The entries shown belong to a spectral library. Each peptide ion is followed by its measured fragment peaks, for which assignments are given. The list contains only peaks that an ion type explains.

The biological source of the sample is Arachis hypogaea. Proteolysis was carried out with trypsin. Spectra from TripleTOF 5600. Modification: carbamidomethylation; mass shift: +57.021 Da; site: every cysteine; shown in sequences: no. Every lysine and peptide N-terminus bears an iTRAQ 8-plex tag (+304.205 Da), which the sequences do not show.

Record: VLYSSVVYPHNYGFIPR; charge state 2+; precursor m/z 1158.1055
136.076 26 imm(Y)
175.120 21 y1
305.212 44 whole tag
376.285 27 a1
404.275 77 b1
517.363 73 b2
680.426 26 b3
767.451 30 b4
836.489 24 b5-H2O
854.478 30 b5
866.447 17 y7
953.572 22 b6
1052.641 21 b7
1100.572 100 y9
1215.698 41 b8
1263.614 59 y10
1461.753 23 y12
Match confidence: high, 99%

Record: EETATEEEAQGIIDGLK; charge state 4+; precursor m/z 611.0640
434.260 23 b1
451.314 100 y1
563.300 9 b2
564.405 15 y2
621.418 17 y3
646.341 8 b3-H2O
664.350 27 b3
736.448 20 y4
836.420 12 b5
Match confidence: high, 99%

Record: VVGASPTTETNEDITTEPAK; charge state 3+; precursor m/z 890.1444
185.092 10 internal-SP
216.098 7 internal-TN
244.094 4 internal-NE
359.120 6 internal-NED
376.284 7 a1
404.287 26 b1
429.200 4 internal-PTTE
451.314 21 y1
467.260 5 y6-NH3²⁺
475.348 4 a2
503.346 19 b2
522.360 4 y2
560.364 14 b3
603.415 5 a4
619.401 100 y3
631.415 5 b4
700.416 10 b5-H2O
718.440 31 b5
730.430 7 y4-H2O
748.455 5 y4
849.506 13 y5
898.530 6 b7-H2O
916.548 13 b7
950.547 19 y6
999.564 6 b8-H2O
1017.571 8 b8
1146.641 6 b9
1178.649 4 y8
1247.699 6 b10
1490.765 5 b12
Match confidence: high, 99%

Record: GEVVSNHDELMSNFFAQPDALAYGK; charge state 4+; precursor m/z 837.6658
110.074 17 imm(H)
451.320 37 y1
491.273 24 b2
508.338 56 y2
590.352 16 b3
636.305 84 b9²⁺
671.392 51 y3
684.341 16 b10-NH3²⁺
689.415 27 b4
742.439 28 y4
801.885 17 b12²⁺
849.902 28 b13-H2O²⁺
855.521 14 y5
890.470 33 b6
932.435 42 b14²⁺
1138.645 21 y8
1142.560 54 b8
1253.583 25 b9-H2O
1384.677 100 b10
1515.721 25 b11
1584.765 24 b12-H2O
1699.755 28 b13-NH3
1716.796 60 b13
1845.827 19 b14-H2O
2210.016 17 b17
Match confidence: high, 99%

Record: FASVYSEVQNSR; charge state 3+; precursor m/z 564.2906
136.077 100 imm(Y)
158.094 11 y1-NH3
175.120 14 y1
217.083 12 internal-SE
245.129 8 y2-NH3
262.152 12 y2
376.191 13 y3
424.286 14 a1
452.278 54 b1
487.231 11 y4-NH3
495.323 12 a2
504.245 29 y4
523.321 22 b2
582.351 13 a3
592.334 81 b3-H2O
603.320 53 y5
610.341 50 b3
691.419 12 b4-H2O
732.361 16 y6
819.386 57 y7
982.476 13 y8
Match confidence: high, 99%